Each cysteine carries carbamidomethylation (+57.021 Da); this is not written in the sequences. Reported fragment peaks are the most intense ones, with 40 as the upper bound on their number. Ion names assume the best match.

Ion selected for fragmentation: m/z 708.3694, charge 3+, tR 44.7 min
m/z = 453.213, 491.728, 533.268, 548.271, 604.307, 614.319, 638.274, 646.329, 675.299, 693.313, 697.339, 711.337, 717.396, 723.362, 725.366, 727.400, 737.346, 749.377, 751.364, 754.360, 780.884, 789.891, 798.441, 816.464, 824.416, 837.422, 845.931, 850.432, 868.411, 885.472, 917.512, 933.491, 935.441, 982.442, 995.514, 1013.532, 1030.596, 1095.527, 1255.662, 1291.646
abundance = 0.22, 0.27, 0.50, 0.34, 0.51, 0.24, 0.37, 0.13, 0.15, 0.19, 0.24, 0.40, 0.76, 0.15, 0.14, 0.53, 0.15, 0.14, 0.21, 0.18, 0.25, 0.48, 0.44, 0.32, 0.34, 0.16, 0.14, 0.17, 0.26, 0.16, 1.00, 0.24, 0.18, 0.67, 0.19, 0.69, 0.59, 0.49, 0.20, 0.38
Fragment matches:
* 614.319 = b5
* 727.400 = b6 +I
* 798.441 = b7 +A
* 885.472 = b8 +S
* 1013.532 = b9 +Q
* 725.366 = b13++
* 789.891 = b14++ +E
* 995.514 = b9-H2O
* 780.884 = b14-H2O++
* 837.422 = b15-H2O++
Interpretation: KQLEDIASQLELGEIQLAT and an aluminium ion in place of three protons (+23.958 Da), position not fixed by the fragments, probability 0.40

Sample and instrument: The sample was obtained from Arabidopsis thaliana. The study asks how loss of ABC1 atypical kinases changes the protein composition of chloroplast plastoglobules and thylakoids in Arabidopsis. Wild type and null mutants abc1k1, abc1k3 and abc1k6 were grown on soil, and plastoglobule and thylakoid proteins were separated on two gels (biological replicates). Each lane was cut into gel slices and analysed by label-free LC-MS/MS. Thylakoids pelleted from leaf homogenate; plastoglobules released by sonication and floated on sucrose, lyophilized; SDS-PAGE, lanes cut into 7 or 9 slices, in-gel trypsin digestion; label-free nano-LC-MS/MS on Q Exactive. The sample: strain: Col-0; time: 2.5 weeks growth; medium: soil, 16 hour photoperiod. The digestion used trypsin. MS instrument: Q Exactive.